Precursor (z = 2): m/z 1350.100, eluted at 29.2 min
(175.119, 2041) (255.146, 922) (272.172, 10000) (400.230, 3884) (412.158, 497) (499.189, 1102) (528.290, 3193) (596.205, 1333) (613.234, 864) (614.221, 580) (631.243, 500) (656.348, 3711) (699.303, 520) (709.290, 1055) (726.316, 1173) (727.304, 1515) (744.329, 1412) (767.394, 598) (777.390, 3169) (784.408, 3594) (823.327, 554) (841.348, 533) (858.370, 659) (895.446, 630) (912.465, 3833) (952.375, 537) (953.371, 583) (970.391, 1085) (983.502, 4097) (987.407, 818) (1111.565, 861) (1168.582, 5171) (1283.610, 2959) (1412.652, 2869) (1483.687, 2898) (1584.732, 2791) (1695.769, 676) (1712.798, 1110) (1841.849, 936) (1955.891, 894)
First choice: GGGGGSGSNLNEQTAEDGQAQQQQQPR [firm, 99%]
Bond coverage: 18 of 26
Order not fixed by the main ion series: G1-N9
Fragment assignments:
(175.119, 2041) [y1] (255.146, 922) [y2-NH3] (272.172, 10000) [y2] (400.230, 3884) [y3] (412.158, 497) [b7-H2O] (499.189, 1102) [b8-H2O] (528.290, 3193) [y4] (596.205, 1333) [unassigned] (613.234, 864) [b9-H2O] (614.221, 580) [b9-NH3] (631.243, 500) [b9] (656.348, 3711) [y5] (699.303, 520) [unassigned] (709.290, 1055) [unassigned] (726.316, 1173) [b10-H2O] (727.304, 1515) [b10-NH3] (744.329, 1412) [b10] (767.394, 598) [unassigned] (777.390, 3169) [unassigned] (784.408, 3594) [y6] (823.327, 554) [unassigned] (841.348, 533) [b11-NH3] (858.370, 659) [b11] (895.446, 630) [y7-NH3] (912.465, 3833) [y7] (952.375, 537) [unassigned] (953.371, 583) [unassigned] (970.391, 1085) [b12-NH3] (983.502, 4097) [y8] (987.407, 818) [b12] (1111.565, 861) [y9] (1168.582, 5171) [y10] (1283.610, 2959) [y11] (1412.652, 2869) [y12] (1483.687, 2898) [y13] (1584.732, 2791) [y14] (1695.769, 676) [y15-NH3] (1712.798, 1110) [y15] (1841.849, 936) [y16] (1955.891, 894) [y17]

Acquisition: Sample organism: Drosophila melanogaster. enzyme=trypsin. Instrument: Q Exactive (fragmentation by HCD).